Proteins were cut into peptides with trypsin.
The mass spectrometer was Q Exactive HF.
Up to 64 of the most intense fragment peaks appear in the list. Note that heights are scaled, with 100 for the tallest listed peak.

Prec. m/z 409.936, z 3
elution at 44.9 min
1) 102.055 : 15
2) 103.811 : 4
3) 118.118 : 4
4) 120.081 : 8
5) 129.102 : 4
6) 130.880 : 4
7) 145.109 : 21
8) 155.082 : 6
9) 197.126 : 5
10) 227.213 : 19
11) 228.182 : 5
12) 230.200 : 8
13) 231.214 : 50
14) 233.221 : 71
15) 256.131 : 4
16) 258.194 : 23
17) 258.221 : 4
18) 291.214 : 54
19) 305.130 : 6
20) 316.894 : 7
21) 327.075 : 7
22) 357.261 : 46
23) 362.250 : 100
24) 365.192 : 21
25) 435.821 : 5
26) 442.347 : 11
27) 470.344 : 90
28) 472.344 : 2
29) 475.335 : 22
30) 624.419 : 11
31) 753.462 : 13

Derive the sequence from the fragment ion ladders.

Neutral precursor mass: 1226.786 Da, from m/z 409.936 at charge 3+.

y ladder as read from the C-terminus, with water plus a proton (19.018) as the base:
y1 291.214: +272.196 = K(+144.10)
y2 362.250: +71.036 = A
y3 475.335: +113.085 = L/I
Gap between the last y ion and the whole peptide (MH+): 752.46 = a gap, not read here

The b ladder begins at 1.007 (a proton) and is read from the N-terminus:
b1 258.194: +257.187 = L/I with the terminal +144.10
b2 357.261: +99.067 = V
b3 470.344: +113.083 = L/I
b5 624.419: +154.075 = a gap that fits G + P (order open)
b6 753.462: +129.043 = E
Remainder from the last b ion to MH+ minus water: 456.32 = a gap, not read here

These singly charged ions give only part of the sequence: (itraq4)-LVL<154.075>ELAK(itraq4). Mass does not tell L from I, so L stands for either.

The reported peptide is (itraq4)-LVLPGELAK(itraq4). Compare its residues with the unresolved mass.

Gap 154.075 -> PG (154.074)
Calculated mass 1226.784 Da; observed 1226.786 Da.

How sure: 99%
Fragment assignments: 102.055 = immonium E; 145.109 = whole tag; 155.082 = internal PG; 230.200 = a1; 258.194 = b1; 291.214 = y1; 357.261 = b2; 362.250 = y2; 442.347 = a3; 470.344 = b3; 475.335 = y3; 624.419 = b5; 753.462 = b6